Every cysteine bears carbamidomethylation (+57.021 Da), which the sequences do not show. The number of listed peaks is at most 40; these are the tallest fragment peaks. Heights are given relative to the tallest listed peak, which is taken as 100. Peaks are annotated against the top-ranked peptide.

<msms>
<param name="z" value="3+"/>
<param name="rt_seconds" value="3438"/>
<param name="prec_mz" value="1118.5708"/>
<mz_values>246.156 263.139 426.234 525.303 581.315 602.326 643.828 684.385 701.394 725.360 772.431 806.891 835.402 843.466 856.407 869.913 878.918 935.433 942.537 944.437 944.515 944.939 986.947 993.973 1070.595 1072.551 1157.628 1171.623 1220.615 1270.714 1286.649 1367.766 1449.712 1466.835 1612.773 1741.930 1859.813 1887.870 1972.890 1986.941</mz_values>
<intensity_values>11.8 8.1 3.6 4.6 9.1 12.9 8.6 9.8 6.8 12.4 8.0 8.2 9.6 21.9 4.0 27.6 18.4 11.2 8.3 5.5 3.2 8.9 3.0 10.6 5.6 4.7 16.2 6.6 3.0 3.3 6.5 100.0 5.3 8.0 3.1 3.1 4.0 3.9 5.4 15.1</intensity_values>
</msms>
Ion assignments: 246.156 y2 +AR | 602.326 y6 | 701.394 y7 +V | 772.431 y8 +A | 843.466 y9 +A | 942.537 y10 +V | 1070.595 y11 +Q | 1157.628 y12 +S | 1270.714 y13 +I | 1367.766 y14 +P | 684.385 y14^2 | 1466.835 y15 +V | 1741.930 y18 +GSM | 1072.551 b10 | 1171.623 b11 +V | 1286.649 b12 +D | 643.828 b12^2 | 1449.712 b13 +Y | 725.360 b13^2 | 1612.773 b14 +Y | 806.891 b14^2 | 835.402 b15^2 +G | 878.918 b16^2 +S | 1887.870 b17 +M | 944.437 b17^2 | 1986.941 b18 +V | 993.973 b18^2 | 869.913 b16-18^2 | 935.433 b17-18^2 | 426.234 internal PISQ | 525.303 internal PISQV | 944.939 b17^2 M+1
Assignment: AHTGLLDHVQVDYYGSMVPISQVAAVGLADAR, 99%
PTMs: none; Calculated mass: 3352.6874 Da; Mass error: +0.9 ppm; Backbone bonds with an ion: 18 of 31; Source protein: Ribosome-recycling factor (frr, Q0KA19); Protein's organism: Cupriavidus necator; Measured neutral mass: 3352.691 Da; Order taken from the database: A1-Q10, G27-D30, A31-R32

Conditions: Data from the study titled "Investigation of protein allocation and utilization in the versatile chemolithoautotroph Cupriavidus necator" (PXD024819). Taxonomy: Cupriavidus necator H16. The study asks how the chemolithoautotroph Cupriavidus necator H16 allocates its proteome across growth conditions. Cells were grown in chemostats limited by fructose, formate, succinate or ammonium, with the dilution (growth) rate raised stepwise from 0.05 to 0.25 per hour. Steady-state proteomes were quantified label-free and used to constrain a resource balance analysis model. Conditions of this sample: strain: H16 (DSM 428); genome: GCA_000009285.2; material: whole cells; setting: chemostat steady state; medium: minimal medium, ammonium limitation (fructose carbon source); dilution rate: 0.25 per hour. Proteins were cut into peptides with trypsin. Which instrument and fragmentation? Q Exactive HF and HCD.